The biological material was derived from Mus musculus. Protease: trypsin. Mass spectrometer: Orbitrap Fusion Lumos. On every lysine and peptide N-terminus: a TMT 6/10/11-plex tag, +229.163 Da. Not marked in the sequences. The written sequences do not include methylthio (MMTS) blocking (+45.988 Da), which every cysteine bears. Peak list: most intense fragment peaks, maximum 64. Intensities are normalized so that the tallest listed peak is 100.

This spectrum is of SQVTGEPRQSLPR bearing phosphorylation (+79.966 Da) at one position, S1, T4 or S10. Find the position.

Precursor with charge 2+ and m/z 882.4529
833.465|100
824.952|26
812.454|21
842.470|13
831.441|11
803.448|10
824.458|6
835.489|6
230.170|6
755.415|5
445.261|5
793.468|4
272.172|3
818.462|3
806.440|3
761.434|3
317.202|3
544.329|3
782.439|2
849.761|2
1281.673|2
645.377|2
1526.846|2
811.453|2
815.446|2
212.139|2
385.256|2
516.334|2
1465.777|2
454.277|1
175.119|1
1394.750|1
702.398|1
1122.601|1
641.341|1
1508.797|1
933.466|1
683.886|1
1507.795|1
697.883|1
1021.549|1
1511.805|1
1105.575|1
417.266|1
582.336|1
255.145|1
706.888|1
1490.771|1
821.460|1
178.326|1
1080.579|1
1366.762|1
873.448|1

S10 fits b4 at 645.377, b5 at 702.398 and b6 at 831.441; the alternative, T4, fails to. It is S10, and not S1, that fits b1 at 317.202, b2 at 445.261 and b6 at 831.441. The site of modification is S10; the peptide is SQVTGEPRQS[+79.9663]LPR.

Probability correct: 0.99
Peak annotations:
175.119  y1
272.172  y2
385.256  y3
933.466  y7
317.202  b1
445.261  b2
544.329  b3
645.377  b4
702.398  b5
831.441  b6
255.145  y2-NH3
454.277  y4-H3PO4
582.336  y5-H3PO4
835.489  y7-H3PO4
1021.549  y9-H3PO4
1122.601  y10-H3PO4
1281.673  b10-H3PO4
641.341  b10-H3PO4(2+)
1394.750  b11-H3PO4
697.883  b11-H3PO4(2+)
417.266  a2
516.334  a3
803.448  a6
833.465  parent-H3PO4(2+)
873.448  parent-H2O(2+)
230.170  intact tag